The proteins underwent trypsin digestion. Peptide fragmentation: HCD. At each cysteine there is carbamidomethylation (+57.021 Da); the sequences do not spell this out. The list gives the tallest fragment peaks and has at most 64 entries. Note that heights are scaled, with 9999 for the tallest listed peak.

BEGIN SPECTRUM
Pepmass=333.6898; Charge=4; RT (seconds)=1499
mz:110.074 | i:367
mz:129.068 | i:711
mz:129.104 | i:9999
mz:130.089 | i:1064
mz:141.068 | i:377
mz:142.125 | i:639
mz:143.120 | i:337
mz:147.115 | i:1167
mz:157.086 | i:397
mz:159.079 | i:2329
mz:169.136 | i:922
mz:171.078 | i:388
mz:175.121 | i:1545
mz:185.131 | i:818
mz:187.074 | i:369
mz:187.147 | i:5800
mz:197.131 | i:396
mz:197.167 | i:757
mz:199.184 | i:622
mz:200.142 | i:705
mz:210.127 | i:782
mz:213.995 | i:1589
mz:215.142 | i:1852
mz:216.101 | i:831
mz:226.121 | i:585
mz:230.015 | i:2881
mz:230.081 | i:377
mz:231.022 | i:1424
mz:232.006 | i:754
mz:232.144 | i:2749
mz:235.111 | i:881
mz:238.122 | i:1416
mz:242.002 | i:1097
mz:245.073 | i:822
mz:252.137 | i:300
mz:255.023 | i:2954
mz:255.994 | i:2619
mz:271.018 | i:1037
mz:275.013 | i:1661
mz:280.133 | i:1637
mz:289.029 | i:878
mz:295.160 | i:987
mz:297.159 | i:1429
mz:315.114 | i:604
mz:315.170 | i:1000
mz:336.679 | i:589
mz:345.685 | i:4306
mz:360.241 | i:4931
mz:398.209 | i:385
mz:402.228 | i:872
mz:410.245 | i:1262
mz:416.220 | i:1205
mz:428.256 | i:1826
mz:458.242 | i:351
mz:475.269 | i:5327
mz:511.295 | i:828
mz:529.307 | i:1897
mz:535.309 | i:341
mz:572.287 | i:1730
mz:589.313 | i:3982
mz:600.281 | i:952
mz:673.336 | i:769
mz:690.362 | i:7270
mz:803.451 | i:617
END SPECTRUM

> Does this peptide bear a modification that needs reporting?
Yes, the peptide carries deamidation on N2.

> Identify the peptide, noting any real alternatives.
#1 AN[+0.9840]KITITNDKGR (99%)

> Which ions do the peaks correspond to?
159.079  a2
175.121  y1
187.074  b2
187.147  int. IT-CO
197.131  int. IT-H2O
215.142  int. IT
216.101  int. TN
230.081  int. ND
232.144  y2
295.160  y5++
297.159  b3-H2O
315.170  b3
336.679  y6-H2O++
345.685  y6++
360.241  y3
402.228  y7++
410.245  b4-H2O
428.256  b4
458.242  y4-NH3
475.269  y4
511.295  b5-H2O
529.307  b5
572.287  y5-NH3
589.313  y5
673.336  y6-NH3
690.362  y6
803.451  y7

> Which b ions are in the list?
b2, b3, b4 and b5.

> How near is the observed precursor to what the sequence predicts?
The calculated m/z is 333.6874, so the error is +7.2 ppm.